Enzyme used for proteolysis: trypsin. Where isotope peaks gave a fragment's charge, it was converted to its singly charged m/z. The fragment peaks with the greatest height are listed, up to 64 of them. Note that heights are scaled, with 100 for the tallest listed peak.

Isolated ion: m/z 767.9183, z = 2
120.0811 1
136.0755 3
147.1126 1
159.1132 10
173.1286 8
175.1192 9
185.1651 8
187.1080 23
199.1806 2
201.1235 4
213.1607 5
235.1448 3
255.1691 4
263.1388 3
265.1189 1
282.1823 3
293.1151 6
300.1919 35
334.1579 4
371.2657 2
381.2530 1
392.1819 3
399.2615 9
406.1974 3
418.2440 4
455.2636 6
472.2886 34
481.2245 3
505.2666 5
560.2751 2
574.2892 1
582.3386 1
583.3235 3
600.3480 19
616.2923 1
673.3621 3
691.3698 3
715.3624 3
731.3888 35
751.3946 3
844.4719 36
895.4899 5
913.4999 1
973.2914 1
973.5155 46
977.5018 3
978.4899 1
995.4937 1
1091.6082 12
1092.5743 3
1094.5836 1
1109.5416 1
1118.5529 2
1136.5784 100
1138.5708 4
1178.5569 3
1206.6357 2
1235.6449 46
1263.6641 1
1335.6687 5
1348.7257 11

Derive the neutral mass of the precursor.
Subtract 1.00728 from the m/z and multiply the result by 2: 1533.822 Da.

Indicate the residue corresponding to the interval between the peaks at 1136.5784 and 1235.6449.
The two peaks differ by 99.0665; this matches valine (V), residue mass 99.0684.

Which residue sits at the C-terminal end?
R, arginine.

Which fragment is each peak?
y1	175.1192
y4	472.2886
y5	600.3480
y6	731.3888
y7	844.4719
y8	973.5155
y9	1136.5784
y10	1235.6449
y11	1348.7257
b2	187.1080
b3	300.1919
b4	399.2615
b6	691.3698
y4-NH3	455.2636
y5-H2O	582.3386
y5-NH3	583.3235
y9-NH3^2	560.2751
b3-H2O	282.1823
b4-H2O	381.2530
b6-H2O	673.3621
a2	159.1132
a4	371.2657
internal TV-CO	173.1286
internal VI-CO	185.1651
internal TV	201.1235
internal VI	213.1607
internal VY-CO	235.1448
internal VY	263.1388
internal YE-CO	265.1189
internal YE	293.1151
internal VYE	392.1819
internal YEL	406.1974
internal IVYE	505.2666
imm. Y	136.0755

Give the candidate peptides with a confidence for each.
SVIVYELMQPTVR, 0.99

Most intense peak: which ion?
The ion y9 gives the peak at m/z 1136.5784; it corresponds to the last 9 residues (YELMQPTVR), charge 1+.